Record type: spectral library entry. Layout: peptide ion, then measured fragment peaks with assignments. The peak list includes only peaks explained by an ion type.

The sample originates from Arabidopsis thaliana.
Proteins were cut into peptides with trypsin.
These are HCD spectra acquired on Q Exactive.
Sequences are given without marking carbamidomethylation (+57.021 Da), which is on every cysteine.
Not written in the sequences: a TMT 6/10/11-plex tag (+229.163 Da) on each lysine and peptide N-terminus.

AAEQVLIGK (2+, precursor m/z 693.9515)
230.173 100 whole tag
273.215 13 a1
301.212 19 b1
372.250 13 b2
376.281 36 y1
433.304 40 y2
501.293 29 b3
546.391 24 y3
629.355 37 b4
630.351 12 b4+i
659.475 24 y4
700.434 10 a5
728.425 43 b5
758.550 11 y5
841.510 41 b6
954.598 17 b7
1086.692 11 y8
Reliability: confident

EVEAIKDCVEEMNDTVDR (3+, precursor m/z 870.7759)
175.121 100 y1
230.173 69 whole tag
273.123 12 y2-NH3
331.225 19 a1
359.218 33 b1
458.293 17 b2
490.269 63 y4
564.866 16 b6(2+)
587.336 28 b3
622.376 41 b7(2+)
658.374 37 b4
702.398 14 b8(2+)
751.936 16 b9(2+)
771.462 17 b5
816.447 25 b10(2+)
816.959 19 b10(2+)+i
850.394 14 y7
864.779 10 precursor-H2O(3+)
880.981 31 b11(2+)
979.436 15 y8
1061.014 25 b14(2+)
1126.556 9 y17(2+)
1218.610 19 b17(2+)
1367.586 21 y11
Reliability: confident

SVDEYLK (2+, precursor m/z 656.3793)
136.075 7 imm(Y)
230.169 100 whole tag
289.206 11 a1
317.200 27 b1
376.274 54 y1
388.272 9 a2
416.271 11 b2
489.356 20 y2
531.294 50 b3
632.337 11 a4
647.372 6 precursor-H2O(2+)
652.423 17 y3
660.337 35 b4
781.460 25 y4
795.405 12 a5
823.400 30 b5
896.483 13 y5
936.482 13 b6
995.560 13 y6
Reliability: confident

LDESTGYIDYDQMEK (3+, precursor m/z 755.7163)
136.078 100 imm(Y)
229.122 5 internal ID
230.173 25 whole tag
244.096 5 internal DQ
251.106 17 internal DY-CO
279.101 9 internal DY
343.259 5 b1
376.281 31 y1
458.288 12 b2
487.315 6 y2-H2O
505.326 41 y2
587.330 11 b3
636.368 26 y3
674.365 8 b4
747.406 17 y4-NH3
764.427 10 y4
775.414 9 b5
814.426 6 b6-H2O
832.437 50 b6
879.457 10 y5
967.507 15 a7
995.503 29 b7
1042.525 3 y6
1108.586 4 b8
1109.592 5 b8+i
1157.553 4 y7
1223.619 13 b9
1224.620 18 b9+i
Reliability: confident